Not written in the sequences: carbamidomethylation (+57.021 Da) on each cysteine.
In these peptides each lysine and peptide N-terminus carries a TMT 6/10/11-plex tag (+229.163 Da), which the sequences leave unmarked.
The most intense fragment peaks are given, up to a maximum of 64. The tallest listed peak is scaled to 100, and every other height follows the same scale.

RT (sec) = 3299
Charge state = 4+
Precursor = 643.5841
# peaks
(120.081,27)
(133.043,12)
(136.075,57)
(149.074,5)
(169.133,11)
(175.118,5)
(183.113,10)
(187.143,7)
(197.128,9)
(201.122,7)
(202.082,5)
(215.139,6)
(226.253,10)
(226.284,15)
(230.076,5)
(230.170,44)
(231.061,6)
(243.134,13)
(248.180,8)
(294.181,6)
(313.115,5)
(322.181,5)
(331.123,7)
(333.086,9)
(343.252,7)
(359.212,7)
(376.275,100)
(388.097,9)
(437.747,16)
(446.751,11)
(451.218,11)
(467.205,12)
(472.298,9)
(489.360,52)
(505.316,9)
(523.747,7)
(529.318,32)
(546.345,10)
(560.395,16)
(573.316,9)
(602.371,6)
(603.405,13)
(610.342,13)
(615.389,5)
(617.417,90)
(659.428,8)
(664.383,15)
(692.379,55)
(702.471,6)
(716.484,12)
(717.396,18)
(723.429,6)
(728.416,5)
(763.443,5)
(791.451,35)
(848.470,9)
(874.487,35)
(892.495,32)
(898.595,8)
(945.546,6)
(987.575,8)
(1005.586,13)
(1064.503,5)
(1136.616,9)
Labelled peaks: 376.275 y1 | 489.360 y2 | 560.395 y3 | 617.417 y4 | 716.484 y5 | 945.546 y7 | 359.212 b1 | 472.298 b2 | 529.318 b3 | 692.379 b4 | 791.451 b5 | 892.495 b6 | 1005.586 b7 | 1136.616 b8 | 874.487 b6-H2O | 987.575 b7-H2O | 664.383 a4 | 183.113 int(VT-H2O) | 187.143 int(TL-CO) | 197.128 int(TL-H2O) | 201.122 int(VT) | 202.082 int(ND-CO) | 215.139 int(TL) | 230.076 int(ND) | 313.115 int(TND-H2O) | 331.123 int(TND) | 333.086 int(CGD) | 133.043 imm(C(cam)) | 136.075 imm(Y) | 230.170 tag ion
Hits:
#1 ELGYVTLMCGDGTNDVGALK (high)
Formula: C105[13C]8H185N25[15N]2O36S2 | Theoretical neutral mass: 2570.3126 Da | Mass error: -2.1 ppm | Bond coverage: 14 of 19 | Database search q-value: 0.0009 | Source protein: Endoplasmic reticulum transmembrane helix translocase (ATP13A1, Q9HD20) | Residues whose order the peaks leave open: C9-T13, N14-D15

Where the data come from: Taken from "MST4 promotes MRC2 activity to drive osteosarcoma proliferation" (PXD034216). Sample from Homo sapiens. The sample: strain: SaOS-2; material: osteosarcoma cells; tmt mix: MST4 overexpression and empty vector control, three replicates each. Protease for the digest: trypsin. Recorded with HCD fragmentation (instrument: Orbitrap Fusion).